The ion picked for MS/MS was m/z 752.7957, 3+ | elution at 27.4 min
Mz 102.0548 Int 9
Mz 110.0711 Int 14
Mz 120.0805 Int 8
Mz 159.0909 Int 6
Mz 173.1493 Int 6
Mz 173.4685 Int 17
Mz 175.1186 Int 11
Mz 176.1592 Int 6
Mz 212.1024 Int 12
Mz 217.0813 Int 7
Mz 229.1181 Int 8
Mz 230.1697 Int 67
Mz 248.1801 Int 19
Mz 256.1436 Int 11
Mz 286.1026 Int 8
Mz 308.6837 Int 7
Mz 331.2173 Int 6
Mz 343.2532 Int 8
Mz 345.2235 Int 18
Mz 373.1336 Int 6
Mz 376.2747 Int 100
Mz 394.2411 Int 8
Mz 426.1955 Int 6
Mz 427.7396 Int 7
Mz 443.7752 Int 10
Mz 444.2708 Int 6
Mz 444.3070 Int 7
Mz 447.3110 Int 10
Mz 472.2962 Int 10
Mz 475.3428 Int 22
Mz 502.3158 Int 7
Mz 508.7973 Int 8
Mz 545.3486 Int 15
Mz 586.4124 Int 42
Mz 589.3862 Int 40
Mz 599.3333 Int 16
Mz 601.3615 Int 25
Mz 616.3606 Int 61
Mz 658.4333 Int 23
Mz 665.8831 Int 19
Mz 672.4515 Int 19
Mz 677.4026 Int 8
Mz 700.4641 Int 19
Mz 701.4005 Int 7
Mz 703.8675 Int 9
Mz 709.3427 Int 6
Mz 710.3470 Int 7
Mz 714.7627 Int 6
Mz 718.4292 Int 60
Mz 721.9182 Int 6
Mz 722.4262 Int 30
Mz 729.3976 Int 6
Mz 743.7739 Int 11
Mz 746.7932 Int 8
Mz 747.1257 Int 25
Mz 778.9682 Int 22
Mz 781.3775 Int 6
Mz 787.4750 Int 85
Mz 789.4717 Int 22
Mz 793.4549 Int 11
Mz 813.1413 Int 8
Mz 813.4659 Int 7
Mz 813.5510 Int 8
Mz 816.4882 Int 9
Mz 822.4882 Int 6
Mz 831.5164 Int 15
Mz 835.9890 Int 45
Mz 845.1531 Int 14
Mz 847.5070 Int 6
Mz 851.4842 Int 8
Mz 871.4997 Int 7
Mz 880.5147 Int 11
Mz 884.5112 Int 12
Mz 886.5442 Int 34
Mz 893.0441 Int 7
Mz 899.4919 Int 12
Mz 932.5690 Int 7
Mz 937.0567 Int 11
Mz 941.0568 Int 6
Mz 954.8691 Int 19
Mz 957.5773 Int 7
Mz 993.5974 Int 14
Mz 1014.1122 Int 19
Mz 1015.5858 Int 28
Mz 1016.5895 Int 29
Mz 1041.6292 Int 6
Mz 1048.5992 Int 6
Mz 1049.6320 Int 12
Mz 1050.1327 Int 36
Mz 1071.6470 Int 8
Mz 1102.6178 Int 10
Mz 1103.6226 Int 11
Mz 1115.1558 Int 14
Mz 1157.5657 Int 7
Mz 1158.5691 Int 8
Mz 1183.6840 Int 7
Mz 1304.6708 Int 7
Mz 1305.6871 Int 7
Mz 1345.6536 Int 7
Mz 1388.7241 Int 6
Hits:
1) (tmt)-LEISK(tmt)D(cam)ELLNPIK(tmt) - 0.70
2) anything else - 0.30
Measured neutral mass: 2255.365 Da
Assigned peaks: 102.0548 imm E, 230.1697 whole tag, 343.2532 b1, 376.2747 y1, 472.2962 b2, 586.4124 y3, 601.3615 b6 2+, 665.8831 b7 2+, 722.4262 b8 2+, 746.7932 parent-H2O 3+, 747.1257 parent-NH3 3+, 778.9682 b9 2+, 835.9890 b10 2+, 884.5112 b11 2+, 893.0441 y11 2+, 941.0568 b12 2+, 957.5773 y12 2+

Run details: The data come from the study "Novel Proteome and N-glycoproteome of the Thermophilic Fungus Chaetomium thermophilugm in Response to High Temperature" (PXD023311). Sample source (organism): Thermochaetoides thermophila. Protease used: trypsin. How were the spectra acquired? On Q Exactive Plus, using HCD.